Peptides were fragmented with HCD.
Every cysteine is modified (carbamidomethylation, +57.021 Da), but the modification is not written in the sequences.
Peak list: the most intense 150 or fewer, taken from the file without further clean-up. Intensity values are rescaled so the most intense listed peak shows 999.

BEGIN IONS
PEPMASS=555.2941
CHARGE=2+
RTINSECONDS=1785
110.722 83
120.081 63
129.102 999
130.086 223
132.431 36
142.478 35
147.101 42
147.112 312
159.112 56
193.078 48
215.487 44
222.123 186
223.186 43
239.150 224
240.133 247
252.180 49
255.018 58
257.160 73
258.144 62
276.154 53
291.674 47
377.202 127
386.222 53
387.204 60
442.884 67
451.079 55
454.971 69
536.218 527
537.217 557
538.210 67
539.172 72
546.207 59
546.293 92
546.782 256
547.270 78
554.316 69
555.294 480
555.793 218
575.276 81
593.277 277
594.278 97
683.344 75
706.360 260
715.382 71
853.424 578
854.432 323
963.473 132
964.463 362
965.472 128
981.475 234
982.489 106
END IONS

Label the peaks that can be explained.
147.112 (y1); 276.154 (y2); 377.202 (y3); 593.277 (y5); 706.360 (y6); 853.424 (y7); 257.160 (b2); 963.473 (b8); 129.102 (y1-18); 130.086 (y1-17); 258.144 (y2-18); 964.463 (y8-17); 239.150 (b2-18); 240.133 (b2-17); 386.222 (b3-18); 387.204 (b3-17); 715.382 (b6-18); 546.293 (parent-18^2); 546.782 (parent-17^2); 555.294 (parent^2); 120.081 (imm(F)); 555.793 (parent^2+i); 594.278 (y5+i); 854.432 (y7+i); 965.472 (y8-17+i)

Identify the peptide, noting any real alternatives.
#1 KQFLSETEK, probability 0.99

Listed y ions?
y1, y2, y3, y5, y6 and y7.